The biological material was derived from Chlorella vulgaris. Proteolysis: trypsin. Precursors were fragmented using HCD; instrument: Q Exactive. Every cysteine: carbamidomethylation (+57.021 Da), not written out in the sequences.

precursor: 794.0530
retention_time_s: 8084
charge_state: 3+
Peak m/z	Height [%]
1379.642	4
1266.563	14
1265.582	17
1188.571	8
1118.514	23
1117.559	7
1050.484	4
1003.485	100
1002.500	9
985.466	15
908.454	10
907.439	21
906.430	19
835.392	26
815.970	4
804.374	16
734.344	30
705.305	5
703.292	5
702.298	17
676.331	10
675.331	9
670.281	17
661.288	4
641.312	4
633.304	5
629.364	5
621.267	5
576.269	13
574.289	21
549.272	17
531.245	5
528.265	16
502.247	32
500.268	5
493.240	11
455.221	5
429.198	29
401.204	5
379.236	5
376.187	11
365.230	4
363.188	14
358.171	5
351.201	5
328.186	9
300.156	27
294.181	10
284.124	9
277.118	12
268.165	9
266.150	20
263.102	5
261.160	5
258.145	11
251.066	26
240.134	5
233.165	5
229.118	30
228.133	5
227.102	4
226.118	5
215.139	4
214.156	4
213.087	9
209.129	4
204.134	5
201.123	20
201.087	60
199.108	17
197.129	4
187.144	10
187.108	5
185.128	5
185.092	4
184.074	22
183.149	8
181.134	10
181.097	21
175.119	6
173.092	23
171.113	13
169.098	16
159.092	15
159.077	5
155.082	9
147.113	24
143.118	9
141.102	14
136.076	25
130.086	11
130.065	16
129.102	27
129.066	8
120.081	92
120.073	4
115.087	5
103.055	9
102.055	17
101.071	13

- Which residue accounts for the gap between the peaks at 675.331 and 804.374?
  The residue mass of glutamate (E) is 129.043, which matches the gap of 129.043.

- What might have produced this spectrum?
  AEVEVFEPTIFDPATGQWSEK (prob. 0.99)

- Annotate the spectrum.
  1003.485 y9, 120.081 Imm-F, 201.087 b2, 502.247 y9^2+, 734.344 y6, 229.118 int EV, 429.198 b4, 129.102 y1-H2O, 300.156 b3, 835.392 y7, 147.113 y1, 1118.514 y10, 173.092 a2, 181.097 int PT-H2O, 574.289 int PTIFD, 907.439 y8 isotope, 201.123 int EV-CO, 906.430 y8, 1265.582 y11, 549.272 y4, 102.055 Imm-E, 199.108 int PT, 804.374 b7, 169.098 int PA, 528.265 b5, 985.466 y9-H2O, 159.092 Imm-W, 363.188 y3, 141.102 int PA-CO, 101.071 Imm-Q, 171.113 int PT-CO, 277.118 int FE, 376.187 int EVF, 493.240 y9-H2O^2+, 258.145 y2-H2O, 130.086 y1-NH3, 187.144 int TI-CO, 675.331 b6, 213.087 int DP, 284.124 int DPA, 328.186 int VEV, 263.102 int FD, 159.077 int TG, 233.165 int IF-CO, 358.171 int ATGQ, 401.204 a4, 500.268 a5, 261.160 int IF, 215.139 int TI, 197.129 int TI-H2O, 185.092 int DP-CO, 227.102 int EP

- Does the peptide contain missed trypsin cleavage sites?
  None present.

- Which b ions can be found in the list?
  b2, b3, b4, b5, b6 and b7.

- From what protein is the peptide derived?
  Galactose oxidase (D9Q98_000206, A0A9D4TYF1), residues 410 to 430.

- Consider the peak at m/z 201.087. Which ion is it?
  The peak at m/z 201.087 comes from b2, that is, the first 2 residues (AE), charge 1+.